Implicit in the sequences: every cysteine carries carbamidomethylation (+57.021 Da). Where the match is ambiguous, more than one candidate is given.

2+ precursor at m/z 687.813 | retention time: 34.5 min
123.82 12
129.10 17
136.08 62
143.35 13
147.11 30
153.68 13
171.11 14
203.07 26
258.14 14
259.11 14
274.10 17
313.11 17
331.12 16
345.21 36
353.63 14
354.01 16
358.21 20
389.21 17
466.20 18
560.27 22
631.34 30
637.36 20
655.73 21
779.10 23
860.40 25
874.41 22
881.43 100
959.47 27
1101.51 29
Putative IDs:
  SDAGYSYLENQK (prob. 99%)
Calculated monoisotopic mass: 1373.6099 Da
Share of listed intensity explained: 53%
Annotated peaks:
129.10 y1-H2O
136.08 Imm-Y
147.11 y1
203.07 b2
258.14 y2-NH3
274.10 b3
313.11 b4-H2O
331.12 b4
389.21 y3
631.34 y5
881.43 y7
1101.51 y9

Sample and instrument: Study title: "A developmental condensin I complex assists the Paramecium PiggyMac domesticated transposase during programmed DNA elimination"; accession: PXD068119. organism=Paramecium tetraurelia. Proteins were digested with trypsin. Instrument | timsTOF Pro 2.